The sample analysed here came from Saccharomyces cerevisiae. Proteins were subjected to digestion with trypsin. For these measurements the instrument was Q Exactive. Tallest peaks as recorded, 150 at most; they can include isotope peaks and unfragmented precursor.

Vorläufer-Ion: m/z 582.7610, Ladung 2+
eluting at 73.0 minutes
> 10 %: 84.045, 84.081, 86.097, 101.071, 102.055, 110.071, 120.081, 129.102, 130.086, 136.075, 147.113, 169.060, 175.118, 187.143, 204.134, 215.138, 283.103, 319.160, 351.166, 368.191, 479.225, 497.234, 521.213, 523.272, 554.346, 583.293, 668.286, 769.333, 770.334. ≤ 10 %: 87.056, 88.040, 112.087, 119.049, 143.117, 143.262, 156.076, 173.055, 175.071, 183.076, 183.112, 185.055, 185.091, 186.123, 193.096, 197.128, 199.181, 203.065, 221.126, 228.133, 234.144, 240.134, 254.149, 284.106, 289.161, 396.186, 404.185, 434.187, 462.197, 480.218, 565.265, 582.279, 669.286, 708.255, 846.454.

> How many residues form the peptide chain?
Its length is 11 residues.

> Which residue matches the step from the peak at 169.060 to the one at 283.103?
A gap of 114.043 fits asparagine (N), residue mass 114.043.

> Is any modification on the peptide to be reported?
Yep: cyclisation to pyroglutamate on the N-terminus.

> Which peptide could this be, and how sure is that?
[-17.0265]-QGNITFSDDGK (confident, 99%)

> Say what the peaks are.
147.113 is y_1; 204.134 is y_2; 319.160 is y_3; 434.187 is y_4; 521.213 is y_5; 668.286 is y_6; 769.333 is y_7; 169.060 is b_2; 283.103 is b_3; 396.186 is b_4; 497.234 is b_5; 129.102 is y_1-H2O; 130.086 is y_1-NH3; 186.123 is y_2-H2O; 479.225 is b_5-H2O; 84.045 is a_1; 368.191 is a_4; 173.055 is DG internal; 175.071 is SD-CO internal; 185.055 is SD-H2O internal; 187.143 is IT-CO internal; 197.128 is IT-H2O internal; 203.065 is SD internal; 215.138 is IT internal; 228.133 is NI internal; 84.081 is imm(K-NH3); 86.097 is imm(L/I); 87.056 is imm(N); 88.040 is imm(D); 101.071 is imm(Q); 120.081 is imm(F); 284.106 is b_3 isotope; 669.286 is y_6 isotope; 770.334 is y_7 isotope

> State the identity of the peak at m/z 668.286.
m/z 668.286 is assigned as y_6, that is, the last 6 residues (FSDDGK), charge 1+.

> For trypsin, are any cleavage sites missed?
None were missed.

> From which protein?
Periodic tryptophan protein 2 (PWP2, P25635), residues 17 to 27.

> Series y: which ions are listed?
y1, y2, y3, y4, y5, y6 and y7.